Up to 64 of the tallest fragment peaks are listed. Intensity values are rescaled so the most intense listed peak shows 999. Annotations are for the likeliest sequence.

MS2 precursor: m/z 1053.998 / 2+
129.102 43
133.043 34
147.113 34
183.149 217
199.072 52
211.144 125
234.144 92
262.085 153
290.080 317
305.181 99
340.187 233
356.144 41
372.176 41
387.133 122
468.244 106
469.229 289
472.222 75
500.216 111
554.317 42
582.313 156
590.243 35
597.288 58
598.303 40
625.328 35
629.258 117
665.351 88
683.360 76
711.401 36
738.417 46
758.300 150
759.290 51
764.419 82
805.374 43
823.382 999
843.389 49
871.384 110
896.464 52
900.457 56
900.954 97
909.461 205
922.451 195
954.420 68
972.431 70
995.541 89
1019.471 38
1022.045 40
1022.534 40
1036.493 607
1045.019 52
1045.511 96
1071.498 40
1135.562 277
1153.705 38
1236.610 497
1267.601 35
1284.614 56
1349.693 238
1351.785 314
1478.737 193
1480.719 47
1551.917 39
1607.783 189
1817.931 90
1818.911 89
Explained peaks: 823.382 (y7); 1036.493 (y9); 1236.610 (y11); 290.080 (b2); 469.229 (internal EPIE); 1135.562 (y10); 1349.693 (y12); 340.187 (internal EPI); 183.149 (internal PI-28); 909.461 (y16^2+); 922.451 (y8); 1478.737 (y13); 1607.783 (y14); 582.313 (internal PIEEL); 262.085 (a2); 758.300 (b6); 211.144 (internal PI); 387.133 (b3); 629.258 (b5); 500.216 (b4); 871.384 (b7); 468.244 (y4); 305.181 (y3); 900.954 (y16-17^2+); 234.144 (y2); 683.360 (internal PIEELT); 472.222 (a4); 972.431 (b8); 954.420 (b8-18); 597.288 (y5); 1284.614 (b11); 900.457 (y16-18^2+); 843.389 (a7); 805.374 (y7-18); 129.102 (y1-18); 372.176 (internal IEE); 356.144 (internal PEE); 1071.498 (b9); 1019.471 (y9-17); 590.243 (internal PEEYA); 147.113 (y1); 133.043 (a1)
Candidates, best first:
- C[Carbamidomethyl]EPIEELTVNVPEEYASK - secure
Modifications: carbamidomethylation on C1
Formula: C91H143N21O34S
Monoisotopic mass: 2105.9827 Da
Explained intensity: 82%
Cleavages seen: 15 of 17
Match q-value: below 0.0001
Organism: Bacteroides intestinalis
Residues whose order the peaks leave open: C1-E2, P12-E13

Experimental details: Pellets and lyophilized supernatants were lysed in SDS/TEAB, reduced with DTT, alkylated with IAA and trypsin-digested on S-Trap columns. 1D nanoLC-MS/MS ran on a 75 cm C18 column with a 140 min gradient on an Orbitrap Exploris 480, top-15 DDA. Digested with trypsin. The spectra come from Orbitrap Exploris 480, and fragmentation was by HCD.